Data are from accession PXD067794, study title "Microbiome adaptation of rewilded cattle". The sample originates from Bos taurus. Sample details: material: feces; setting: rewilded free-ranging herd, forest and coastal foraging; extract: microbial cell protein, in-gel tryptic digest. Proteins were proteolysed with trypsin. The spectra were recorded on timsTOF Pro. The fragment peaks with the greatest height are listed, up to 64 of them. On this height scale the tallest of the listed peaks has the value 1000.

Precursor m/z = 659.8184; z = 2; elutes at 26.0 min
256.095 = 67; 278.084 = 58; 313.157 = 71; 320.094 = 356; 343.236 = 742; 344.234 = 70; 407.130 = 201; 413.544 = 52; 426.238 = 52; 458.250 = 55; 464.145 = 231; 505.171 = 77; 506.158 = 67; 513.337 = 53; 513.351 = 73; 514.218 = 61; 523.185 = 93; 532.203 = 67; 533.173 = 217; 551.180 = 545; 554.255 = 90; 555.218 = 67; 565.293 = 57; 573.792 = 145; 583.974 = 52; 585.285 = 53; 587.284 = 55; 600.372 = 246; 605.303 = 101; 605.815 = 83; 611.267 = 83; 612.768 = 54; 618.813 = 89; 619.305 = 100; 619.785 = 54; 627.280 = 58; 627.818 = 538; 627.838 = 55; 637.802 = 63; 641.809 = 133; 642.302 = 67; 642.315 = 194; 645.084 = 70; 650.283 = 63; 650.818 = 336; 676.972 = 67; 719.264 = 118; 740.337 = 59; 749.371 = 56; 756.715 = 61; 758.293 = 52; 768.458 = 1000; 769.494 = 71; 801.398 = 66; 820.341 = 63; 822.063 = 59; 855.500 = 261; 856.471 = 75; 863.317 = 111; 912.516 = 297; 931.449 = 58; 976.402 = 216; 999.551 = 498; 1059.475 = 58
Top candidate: [+57.0215]-DM[+15.9949]SGSPASGIPVK, 90%
Theoretical neutral mass: 1317.6235 Da
Explained intensity: 68%
Bond coverage: 9 of 12
Protein match: Complement component 4A (C4A, A0AAA9S3H4)
Protein positions: 392-404
Residues the ladder does not order: P6-A7, P11-K13
What each peak is: 768.458 -> y8 | 343.236 -> y3 | 551.180 -> b5 | 627.818 -> precursor-CH4SO 2+ | 999.551 -> y11 | 320.094 -> b2 | 650.818 -> precursor-H2O 2+ | 912.516 -> y10 | 855.500 -> y9 | 600.372 -> y6 | 464.145 -> b4 | 533.173 -> b5-H2O | 976.402 -> b10 | 407.130 -> b3 | 573.792 -> y12 2+ | 719.264 -> b7 | 863.317 -> b9 | 523.185 -> a5 | 256.095 -> b2-CH4SO | 565.293 -> y12-NH3 2+ | 513.337 -> y5 | 426.238 -> int(PASGI)